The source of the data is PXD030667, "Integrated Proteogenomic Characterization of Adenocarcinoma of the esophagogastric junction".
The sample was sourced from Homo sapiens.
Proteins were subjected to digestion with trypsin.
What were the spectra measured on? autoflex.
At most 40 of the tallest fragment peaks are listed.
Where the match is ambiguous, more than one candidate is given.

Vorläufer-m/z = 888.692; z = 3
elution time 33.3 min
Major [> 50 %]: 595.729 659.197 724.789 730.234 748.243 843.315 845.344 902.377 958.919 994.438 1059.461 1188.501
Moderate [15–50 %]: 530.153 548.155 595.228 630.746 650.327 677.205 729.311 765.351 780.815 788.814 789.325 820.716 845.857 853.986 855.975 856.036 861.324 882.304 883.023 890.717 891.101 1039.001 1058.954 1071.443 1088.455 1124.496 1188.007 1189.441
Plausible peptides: {"EC[Carbamidomethyl]EEEAINIQSTAPEEEHES[Phospho]PR": "90%"}
Formula: C104H163N30O48PS | Share of listed intensity explained: 72% | From protein: Utrophin (UTRN, P46939) | Organism: Homo sapiens | Observed mass: 2663.054 Da
Peak identities: 530.153 b4-18; 595.228 y9^2+; 595.729 y9^2+ isotope; 630.746 y10^2+; 659.197 b5-18; 677.205 b5; 724.789 y12^2+; 730.234 b6-18; 748.243 b6; 788.814 y13^2+; 843.315 b7-18; 856.036 p-98^3+; 861.324 b7; 883.023 p-17^3+; 902.377 y15^2+; 958.919 y16^2+; 994.438 y17^2+; 1058.954 y18^2+; 1059.461 y18^2+ isotope; 1088.455 b9; 1188.007 y20^2+; 1188.501 y20^2+ isotope; 1189.441 y9